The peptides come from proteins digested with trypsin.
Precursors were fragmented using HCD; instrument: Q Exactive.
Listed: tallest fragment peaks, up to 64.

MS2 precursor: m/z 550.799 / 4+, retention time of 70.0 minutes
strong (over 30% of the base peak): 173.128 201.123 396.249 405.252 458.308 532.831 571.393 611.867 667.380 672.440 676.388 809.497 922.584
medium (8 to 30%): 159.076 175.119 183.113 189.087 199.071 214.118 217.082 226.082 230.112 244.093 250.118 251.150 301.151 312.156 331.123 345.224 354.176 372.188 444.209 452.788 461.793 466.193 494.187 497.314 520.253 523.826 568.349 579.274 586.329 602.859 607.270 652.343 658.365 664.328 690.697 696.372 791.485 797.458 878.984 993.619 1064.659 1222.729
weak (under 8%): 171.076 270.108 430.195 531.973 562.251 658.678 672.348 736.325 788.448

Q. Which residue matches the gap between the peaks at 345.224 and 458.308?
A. Observed difference: 113.084. Matching residue: leucine or isoleucine (L/I). Residue mass: 113.084.

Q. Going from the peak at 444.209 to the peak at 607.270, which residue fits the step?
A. gap=163.061; residue=tyrosine (Y); residue mass=163.063

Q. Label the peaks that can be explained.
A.
y1+ +R	175.12
y3+ +GL	345.22
y4+ +L	458.31
y5+ +L	571.39
y6+ +T	672.44
y7+ +H	809.50
y7++	405.25
y8+ +L	922.58
y8++	461.79
y9+ +A	993.62
y9++	497.31
y10+ +A	1064.66
y10++	532.83
y11++ +A	568.35
y12+ +S	1222.73
y12++	611.87
y13++ +E	676.39
y14++ +K(gg)	797.46
y14+++	531.97
y15++ +Y	878.98
y15+++	586.33
y18+++ +SEN	696.37
b2+ +LS	201.12
b4+ +EN	444.21
b5+ +Y	607.27
y7-H2O+	791.49
y7-H2O++	396.25
y8-H2O++	452.79
y10-H2O++	523.83
y12-H2O++	602.86
y13-H2O++	667.38
y14-H2O++	788.45
b2-H2O+	183.11
b3-H2O+	312.16
a2+	173.13
a5+	579.27
int(SA)	159.08
int(SE-CO)	189.09
int(SE-H2O)	199.07
int(AAA)	214.12
int(SE)	217.08
int(EN-H2O)	226.08
int(SAA)	230.11
int(EN)	244.09
int(LH)	251.15
int(SAAA)	301.15
int(SEN)	331.12
int(K(gg)E-H2O)	354.18
int(K(gg)E)	372.19
int(SENY)	494.19
int(NYK(gg))	520.25

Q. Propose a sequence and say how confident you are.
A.
#1 LSENYK(gg)ESAAALHTLLGLR	very strong